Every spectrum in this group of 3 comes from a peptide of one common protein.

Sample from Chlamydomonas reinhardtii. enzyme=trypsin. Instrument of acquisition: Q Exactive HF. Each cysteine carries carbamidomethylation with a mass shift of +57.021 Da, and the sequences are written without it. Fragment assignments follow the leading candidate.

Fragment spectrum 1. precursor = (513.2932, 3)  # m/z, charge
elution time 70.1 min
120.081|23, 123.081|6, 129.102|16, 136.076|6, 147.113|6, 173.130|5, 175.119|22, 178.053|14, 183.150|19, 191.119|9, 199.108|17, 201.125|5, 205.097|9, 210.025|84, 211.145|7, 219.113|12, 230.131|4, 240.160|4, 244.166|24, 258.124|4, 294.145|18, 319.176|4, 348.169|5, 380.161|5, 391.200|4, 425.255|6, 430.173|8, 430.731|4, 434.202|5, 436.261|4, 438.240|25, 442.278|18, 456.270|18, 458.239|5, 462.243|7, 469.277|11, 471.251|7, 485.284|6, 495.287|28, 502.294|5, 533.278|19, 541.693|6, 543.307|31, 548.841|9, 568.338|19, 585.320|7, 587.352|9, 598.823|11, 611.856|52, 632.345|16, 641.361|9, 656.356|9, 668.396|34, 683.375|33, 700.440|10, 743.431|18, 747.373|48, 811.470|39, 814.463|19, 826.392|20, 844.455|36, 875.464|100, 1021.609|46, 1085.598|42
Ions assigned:
* 147.113 = y1+
* 244.166 = y2+
* 391.200 = y3+
* 462.243 = y4+
* 533.278 = y5+
* 632.345 = y6+
* 747.373 = y7+
* 875.464 = y8+
* 438.240 = y8++
* 1085.598 = y10+
* 543.307 = y10++
* 656.356 = y12++
* 129.102 = y1-H2O+
* 469.277 = y5-CH4SO+
* 683.375 = y7-CH4SO+
* 811.470 = y8-CH4SO+
* 1021.609 = y10-CH4SO+
* 598.823 = y11-H2O++
Best match: LLPEPIKDVAAM[Oxidation]PK
Reliability: 99%
Other possibilities: n/a

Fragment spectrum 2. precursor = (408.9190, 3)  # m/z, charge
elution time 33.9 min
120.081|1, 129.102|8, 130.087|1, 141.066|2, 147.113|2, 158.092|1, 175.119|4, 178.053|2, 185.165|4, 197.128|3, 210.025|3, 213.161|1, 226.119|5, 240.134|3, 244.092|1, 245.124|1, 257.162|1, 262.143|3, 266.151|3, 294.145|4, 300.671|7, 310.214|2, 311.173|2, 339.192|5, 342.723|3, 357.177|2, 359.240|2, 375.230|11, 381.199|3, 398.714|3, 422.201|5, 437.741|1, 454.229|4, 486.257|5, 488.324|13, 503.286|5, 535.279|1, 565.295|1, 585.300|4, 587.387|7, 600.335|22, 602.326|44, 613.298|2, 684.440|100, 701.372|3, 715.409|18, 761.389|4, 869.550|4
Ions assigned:
* 175.119 = y1+
* 375.230 = y3+
* 488.324 = y4+
* 587.387 = y5+
* 684.440 = y6+
* 342.723 = y6++
* 869.550 = y8+
* 245.124 = y2-NH3+
* 311.173 = b7-NH3++
* 158.092 = a2+
* 257.162 = a3+
* 185.165 = VI-CO internal
* 197.128 = PV internal
* 213.161 = VI internal
* 310.214 = PVI internal
Best match: ANVAGKPVIISR
Reliability: 99%
Other possibilities: n/a

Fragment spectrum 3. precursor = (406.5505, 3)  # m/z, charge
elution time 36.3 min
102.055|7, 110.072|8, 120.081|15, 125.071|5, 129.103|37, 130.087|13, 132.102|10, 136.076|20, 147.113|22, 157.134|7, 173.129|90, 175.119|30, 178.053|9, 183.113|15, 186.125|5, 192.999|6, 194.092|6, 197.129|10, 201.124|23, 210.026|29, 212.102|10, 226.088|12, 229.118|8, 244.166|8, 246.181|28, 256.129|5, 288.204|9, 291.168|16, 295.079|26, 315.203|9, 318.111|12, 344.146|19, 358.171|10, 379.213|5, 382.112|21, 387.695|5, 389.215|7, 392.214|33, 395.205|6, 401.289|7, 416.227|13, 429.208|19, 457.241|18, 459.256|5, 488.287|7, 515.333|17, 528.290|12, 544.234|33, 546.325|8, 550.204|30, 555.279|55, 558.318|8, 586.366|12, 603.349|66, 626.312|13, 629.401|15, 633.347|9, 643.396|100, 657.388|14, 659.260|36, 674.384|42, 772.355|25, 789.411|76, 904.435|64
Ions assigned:
* 147.113 = y1+
* 246.181 = y2+
* 546.325 = y5+
* 603.349 = y6+
* 674.384 = y7+
* 789.411 = y8+
* 395.205 = y8++
* 904.435 = y9+
* 201.124 = b2+
* 129.103 = y1-H2O+
* 130.087 = y1-NH3+
* 183.113 = b2-H2O+
* 173.129 = a2+
* 344.146 = LDD internal
* 358.171 = GGKD internal
Best match: SILDDAGGKDVK
Reliability: 99%
Other possibilities: n/a

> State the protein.
Pyruvate kinase (CHLRE_05g234700v5, A0A2K3DST4).